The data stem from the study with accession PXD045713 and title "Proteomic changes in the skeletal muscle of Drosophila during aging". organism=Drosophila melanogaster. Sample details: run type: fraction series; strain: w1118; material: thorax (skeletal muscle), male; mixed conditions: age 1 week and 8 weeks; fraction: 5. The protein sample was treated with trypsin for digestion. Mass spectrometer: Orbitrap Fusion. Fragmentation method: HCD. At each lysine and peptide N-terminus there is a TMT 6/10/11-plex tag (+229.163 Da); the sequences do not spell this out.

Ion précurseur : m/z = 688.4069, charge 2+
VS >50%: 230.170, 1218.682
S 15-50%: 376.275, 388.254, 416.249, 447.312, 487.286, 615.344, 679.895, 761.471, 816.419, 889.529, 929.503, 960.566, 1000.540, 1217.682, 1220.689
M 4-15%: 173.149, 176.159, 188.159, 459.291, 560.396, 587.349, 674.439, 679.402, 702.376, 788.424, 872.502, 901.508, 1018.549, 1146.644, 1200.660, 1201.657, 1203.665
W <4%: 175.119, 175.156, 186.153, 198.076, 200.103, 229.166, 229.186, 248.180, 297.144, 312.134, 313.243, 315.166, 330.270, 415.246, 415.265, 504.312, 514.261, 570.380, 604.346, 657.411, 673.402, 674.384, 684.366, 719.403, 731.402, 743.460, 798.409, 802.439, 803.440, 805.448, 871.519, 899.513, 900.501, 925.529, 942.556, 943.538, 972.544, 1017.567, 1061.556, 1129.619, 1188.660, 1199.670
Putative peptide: WAQSNLAK (99%)
Calculated mass: 1374.8025 Da
Precursor mass error: -2.4 ppm
Explained intensity: 71%
Cleavages seen: 7 of 7
Protein match: Choline transporter-like 1 (Ctl1, Q9VZE7)
Position in protein: 638-645
Species: Drosophila melanogaster
Observed mass: 1374.799 Da
Peak assignments: 376.275 y1, 447.312 y2, 560.396 y3, 674.439 y4, 761.471 y5, 889.529 y6, 960.566 y7, 416.249 b1, 487.286 b2, 615.344 b3, 702.376 b4, 816.419 b5, 929.503 b6, 1000.540 b7, 657.411 y4-NH3, 743.460 y5-H2O, 871.519 y6-H2O, 872.502 y6-NH3, 942.556 y7-H2O, 943.538 y7-NH3, 684.366 b4-H2O, 798.409 b5-H2O, 388.254 a1, 459.291 a2, 587.349 a3, 674.384 a4, 788.424 a5, 901.508 a6, 972.544 a7, 679.402 p-H2O^2, 679.895 p-NH3^2, 200.103 int AQ, 315.166 int SNL, 230.170 cleaved tag